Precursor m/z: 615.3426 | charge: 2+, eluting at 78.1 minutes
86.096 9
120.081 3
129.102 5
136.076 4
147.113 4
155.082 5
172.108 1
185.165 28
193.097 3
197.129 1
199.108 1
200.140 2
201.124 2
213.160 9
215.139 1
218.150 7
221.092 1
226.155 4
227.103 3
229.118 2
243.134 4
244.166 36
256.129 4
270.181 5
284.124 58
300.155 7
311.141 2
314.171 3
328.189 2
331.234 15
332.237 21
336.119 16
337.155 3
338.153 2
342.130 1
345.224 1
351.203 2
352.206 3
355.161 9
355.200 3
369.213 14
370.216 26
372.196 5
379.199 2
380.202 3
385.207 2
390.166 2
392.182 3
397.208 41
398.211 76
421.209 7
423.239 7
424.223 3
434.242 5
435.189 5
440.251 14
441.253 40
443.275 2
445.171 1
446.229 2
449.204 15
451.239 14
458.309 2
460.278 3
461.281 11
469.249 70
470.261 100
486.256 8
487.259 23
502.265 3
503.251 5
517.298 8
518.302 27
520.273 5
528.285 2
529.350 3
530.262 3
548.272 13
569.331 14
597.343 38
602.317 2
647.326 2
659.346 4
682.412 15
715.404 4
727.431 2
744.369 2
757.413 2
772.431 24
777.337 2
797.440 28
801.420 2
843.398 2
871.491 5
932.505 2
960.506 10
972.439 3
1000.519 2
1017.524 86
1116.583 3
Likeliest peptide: LVGYDLVPEPK
Probability correct: 99%
Chemical formula: C58H92N12O17
Precursor mass error: +0.2 ppm
Bond coverage: 9 of 10
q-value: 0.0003
Species: Mus musculus
Cleavage: one end was not made by the enzyme
Residues whose order the peaks leave open: P8-E9
Assigned peaks: imm(L/I) = 86.096; y1-H2O = 129.102; imm(Y) = 136.076; y1 = 147.113; a2 = 185.165; b2 = 213.160; y2-H2O = 226.155; y2 = 244.166; b3 = 270.181; DLV internal = 328.189; GYD internal = 336.119; y3-H2O = 355.200; YDL internal = 392.182; VGYD internal = 435.189; GYDL internal = 449.204; y4 = 470.261; a5 = 520.273; b5-H2O = 530.262; b5 = 548.272; y5 = 569.331; y6 = 682.412; y7 = 797.440; y8 = 960.506; y9 = 1017.524; y10 = 1116.583

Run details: The sample analysed here came from Mus musculus. This study follows the proteome of the mouse mandible (dentary) through post-mortem time to see which cellular pathways persist or change after death. Dentaries from adult male mice kept at 21 °C after death were collected at 1, 3, 6, 24, 96, 168 and 720 h post-mortem, with three or four dentaries per time point, and compared by label-free spectral counting. The peptides come from proteins digested with trypsin. Mass spectrometer: Q Exactive.